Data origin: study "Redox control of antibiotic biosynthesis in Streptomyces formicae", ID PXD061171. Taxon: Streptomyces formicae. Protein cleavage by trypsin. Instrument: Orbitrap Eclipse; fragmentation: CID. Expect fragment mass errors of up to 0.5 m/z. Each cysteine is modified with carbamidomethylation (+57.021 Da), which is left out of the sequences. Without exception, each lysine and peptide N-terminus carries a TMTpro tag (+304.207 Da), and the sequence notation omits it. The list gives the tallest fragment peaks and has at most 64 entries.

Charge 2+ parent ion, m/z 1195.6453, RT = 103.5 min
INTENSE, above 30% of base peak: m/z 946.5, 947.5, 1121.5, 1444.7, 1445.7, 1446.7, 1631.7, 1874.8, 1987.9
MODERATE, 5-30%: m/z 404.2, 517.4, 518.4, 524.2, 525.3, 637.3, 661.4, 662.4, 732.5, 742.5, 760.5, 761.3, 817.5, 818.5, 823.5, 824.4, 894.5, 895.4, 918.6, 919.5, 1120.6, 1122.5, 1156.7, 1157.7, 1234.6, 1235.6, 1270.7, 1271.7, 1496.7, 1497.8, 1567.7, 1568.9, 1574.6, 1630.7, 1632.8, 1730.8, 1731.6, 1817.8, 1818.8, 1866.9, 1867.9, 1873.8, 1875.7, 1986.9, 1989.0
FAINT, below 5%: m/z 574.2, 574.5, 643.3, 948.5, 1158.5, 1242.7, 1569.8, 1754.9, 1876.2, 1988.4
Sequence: VLGSVGEPINPEAWIWYR
Confidence: confident
Formula: C107[13C]7H169N25[15N]2O29; Monoisotopic mass: 2389.2755 Da; Share of listed intensity explained: 49%; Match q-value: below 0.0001; Taxon: Streptomyces formicae; Neutral mass: 2389.276 Da
Peaks accounted for:
m/z 946.5: b7
m/z 1444.7: y11
m/z 947.5: b7 isotope
m/z 1270.7: b10
m/z 1120.6: y8
m/z 404.2: b1
m/z 1271.7: b10 isotope
m/z 1630.7: y13
m/z 517.4: b2
m/z 1234.6: y9
m/z 760.5: b5
m/z 661.4: b4
m/z 894.5: y6
m/z 1156.7: b9
m/z 823.5: y5
m/z 1157.7: b9 isotope
m/z 817.5: b6
m/z 1497.8: b12 isotope
m/z 1496.7: b12
m/z 1567.7: b13
m/z 637.3: y4
m/z 1568.9: b13 isotope
m/z 742.5: b5-H2O
m/z 824.4: y5 isotope
m/z 662.4: b4 isotope
m/z 918.6: a7
m/z 524.2: y3
m/z 518.4: b2 isotope
m/z 1986.9: y17
m/z 1866.9: b15
m/z 818.5: b6 isotope
m/z 732.5: a5
m/z 1873.8: y16
m/z 574.5: b3
m/z 1242.7: a10
m/z 643.3: b4-H2O